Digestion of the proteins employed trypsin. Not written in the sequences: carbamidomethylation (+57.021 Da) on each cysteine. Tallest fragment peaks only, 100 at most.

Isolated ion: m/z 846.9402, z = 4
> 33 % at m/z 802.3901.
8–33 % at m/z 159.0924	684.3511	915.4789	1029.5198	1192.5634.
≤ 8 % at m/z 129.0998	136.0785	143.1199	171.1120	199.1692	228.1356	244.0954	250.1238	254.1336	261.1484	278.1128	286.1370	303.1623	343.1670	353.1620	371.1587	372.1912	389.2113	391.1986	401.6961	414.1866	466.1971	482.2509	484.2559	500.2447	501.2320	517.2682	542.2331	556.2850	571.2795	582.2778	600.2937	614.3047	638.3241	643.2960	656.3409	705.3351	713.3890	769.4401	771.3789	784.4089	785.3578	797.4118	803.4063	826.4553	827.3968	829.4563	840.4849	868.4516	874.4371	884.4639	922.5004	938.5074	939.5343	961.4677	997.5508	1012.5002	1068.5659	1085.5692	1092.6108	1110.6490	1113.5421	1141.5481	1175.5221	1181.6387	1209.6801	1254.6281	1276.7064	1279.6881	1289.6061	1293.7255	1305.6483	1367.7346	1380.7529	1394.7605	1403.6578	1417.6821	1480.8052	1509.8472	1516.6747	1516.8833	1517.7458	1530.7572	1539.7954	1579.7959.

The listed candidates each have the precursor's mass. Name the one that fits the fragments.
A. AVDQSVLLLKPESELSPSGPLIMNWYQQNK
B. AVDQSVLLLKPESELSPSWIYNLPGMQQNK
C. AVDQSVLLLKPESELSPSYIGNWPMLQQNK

B, AVDQSVLLLKPESELSPSWIYNLPGMQQNK.

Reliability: confident, 99%
Fragment assignments:
y7 802.3901
y10 1192.5634
y8 915.4789
imm(W) 159.0924
y9 1029.5198
y7^2 401.6961
b8 826.4553
y4 517.2682
y7-NH3 785.3578
y10-NH3 1175.5221
b9 939.5343
y11 1305.6483
int YN 278.1128
int PGMQQ 542.2331
b5 501.2320
b3 286.1370
y6 705.3351
b6 600.2937
a2 143.1199
y3-NH3 372.1912
y6^2 353.1620
y3 389.2113
b6-H2O 582.2778
imm(Y) 136.0785
b18-H2O^2 938.5074
y4-NH3 500.2447
b7 713.3890
y9-NH3 1012.5002
y1-H2O 129.0998
b12 1293.7255
b2 171.1120
b9-NH3 922.5004
y2 261.1484
b12-NH3 1276.7064
b13 1380.7529